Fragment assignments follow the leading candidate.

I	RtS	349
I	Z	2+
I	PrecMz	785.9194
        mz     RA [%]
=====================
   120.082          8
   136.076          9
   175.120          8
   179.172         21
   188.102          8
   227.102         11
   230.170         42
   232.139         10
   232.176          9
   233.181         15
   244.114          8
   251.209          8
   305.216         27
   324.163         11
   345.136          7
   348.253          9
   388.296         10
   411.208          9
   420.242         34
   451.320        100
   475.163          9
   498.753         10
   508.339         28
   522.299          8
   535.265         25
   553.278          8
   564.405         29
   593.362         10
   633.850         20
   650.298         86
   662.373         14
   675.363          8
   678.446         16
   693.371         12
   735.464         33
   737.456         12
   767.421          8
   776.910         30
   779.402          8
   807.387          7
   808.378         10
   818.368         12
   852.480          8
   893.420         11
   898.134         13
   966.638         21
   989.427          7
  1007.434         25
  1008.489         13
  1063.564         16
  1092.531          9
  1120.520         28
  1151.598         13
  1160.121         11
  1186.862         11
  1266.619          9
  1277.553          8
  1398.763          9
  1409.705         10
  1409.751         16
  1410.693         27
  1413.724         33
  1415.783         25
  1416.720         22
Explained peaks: 305.216 whole tag | 420.242 b1 | 451.320 y1 | 535.265 b2 | 564.405 y2 | 650.298 b3 | 678.446 y3 | 735.464 y4 | 776.910 precursor-H2O++ | 818.368 b4-H2O | 989.427 b6-H2O | 1007.434 b6 | 1092.531 a7 | 1120.520 b7 | 1151.598 y7
Top hit: (+304.21)-DDDWGNIK(+304.21)
Probability correct: 99%
Mods: a TMTpro tag on the N-terminus and a TMTpro tag on K8
Bond coverage: 7 of 7
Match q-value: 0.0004
Organism: Homo sapiens
Residues whose order the peaks leave open: none

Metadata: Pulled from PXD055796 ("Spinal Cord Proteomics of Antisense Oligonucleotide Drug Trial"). In terms of species, the sample is from Homo sapiens. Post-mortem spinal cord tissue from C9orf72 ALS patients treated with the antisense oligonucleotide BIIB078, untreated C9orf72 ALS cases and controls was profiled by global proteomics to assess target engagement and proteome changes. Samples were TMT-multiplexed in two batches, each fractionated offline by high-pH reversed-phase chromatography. Conditions of this sample: run type: fraction series; material: spinal cord tissue; extract: high-pH reversed-phase peptide fraction; fraction: 56. Digestion protease: trypsin. Setup: Orbitrap Astral, HCD.